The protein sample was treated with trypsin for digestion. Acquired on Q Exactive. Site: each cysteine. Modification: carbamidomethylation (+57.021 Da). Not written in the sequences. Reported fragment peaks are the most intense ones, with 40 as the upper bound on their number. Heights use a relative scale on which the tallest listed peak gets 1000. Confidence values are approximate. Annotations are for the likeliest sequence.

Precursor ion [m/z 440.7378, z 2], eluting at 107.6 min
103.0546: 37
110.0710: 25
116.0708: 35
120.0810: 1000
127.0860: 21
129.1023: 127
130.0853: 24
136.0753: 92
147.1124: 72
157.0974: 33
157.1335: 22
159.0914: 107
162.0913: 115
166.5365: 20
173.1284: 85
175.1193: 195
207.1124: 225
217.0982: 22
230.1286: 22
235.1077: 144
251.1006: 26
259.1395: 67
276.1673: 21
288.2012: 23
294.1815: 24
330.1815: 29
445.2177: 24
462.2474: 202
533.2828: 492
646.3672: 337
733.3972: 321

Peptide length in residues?
A total of 7 residues.

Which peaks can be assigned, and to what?
120.0810 imm. F, 533.2828 y(4)+, 646.3672 y(5)+, 733.3972 y(6)+, 207.1124 a(2)+, 462.2474 y(3)+, 175.1193 y(1)+, 235.1077 b(2)+, 159.0914 imm. W, 259.1395 y(2)-NH3+, 330.1815 b(3)-H2O+, 445.2177 y(3)-NH3+, 217.0982 b(2)-H2O+, 276.1673 y(2)+

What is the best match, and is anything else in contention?
FSIAWTR
Confidence: 99%
Competing matches: none close

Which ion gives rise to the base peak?
You are looking at imm. F at m/z 120.0810, which corresponds to the immonium ion of phenylalanine.